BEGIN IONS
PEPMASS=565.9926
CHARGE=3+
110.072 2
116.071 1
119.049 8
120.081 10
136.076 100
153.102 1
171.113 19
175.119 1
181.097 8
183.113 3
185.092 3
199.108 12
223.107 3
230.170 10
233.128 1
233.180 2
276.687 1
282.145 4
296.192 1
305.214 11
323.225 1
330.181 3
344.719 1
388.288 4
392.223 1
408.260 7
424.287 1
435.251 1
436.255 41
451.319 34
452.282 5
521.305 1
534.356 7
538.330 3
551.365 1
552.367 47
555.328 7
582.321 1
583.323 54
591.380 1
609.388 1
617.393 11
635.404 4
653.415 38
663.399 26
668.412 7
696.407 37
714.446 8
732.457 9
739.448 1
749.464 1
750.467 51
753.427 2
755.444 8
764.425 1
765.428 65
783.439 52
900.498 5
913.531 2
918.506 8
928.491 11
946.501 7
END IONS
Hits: {"(tmtpro)-MFLSYPTTK(tmtpro)": "almost certain, 99%"}
PTMs: a TMTpro tag on the N-terminus and a TMTpro tag on K9
Chemical formula: C67[13C]14H128N12[15N]4O20S
Theoretical neutral mass: 1694.9563 Da
Matched intensity: 85%
Cleavages seen: 8 of 8
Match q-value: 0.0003
Observed mass: 1694.956 Da
Annotated peaks: 120.081 [imm. F] | 136.076 [imm. Y] | 171.113 [PT-CO internal] | 181.097 [PT-H2O internal] | 199.108 [PT internal] | 276.687 [y2 2+] | 305.214 [cleaved tag] | 408.260 [a1] | 436.255 [b1] | 451.319 [y1] | 534.356 [y2-H2O] | 552.367 [y2] | 555.328 [a2] | 583.323 [b2] | 635.404 [y3-H2O] | 653.415 [y3] | 668.412 [a3] | 696.407 [b3] | 732.457 [y4-H2O] | 750.467 [y4] | 755.444 [a4] | 765.428 [b4-H2O] | 783.439 [b4] | 913.531 [y5] | 918.506 [a5] | 928.491 [b5-H2O] | 946.501 [b5]

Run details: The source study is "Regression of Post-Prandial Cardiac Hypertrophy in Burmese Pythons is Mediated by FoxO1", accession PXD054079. Organism(s): Python bivittatus. Recorded for this sample: material: heart ventricle tissue; mixed: pooled feeding timepoints (TMT multiplex). Digestion protease: trypsin. What were the spectra measured on? Q Exactive HF-X. Peaks come from MaxQuant's processed lists, in which most multiply charged fragments are given as 1+.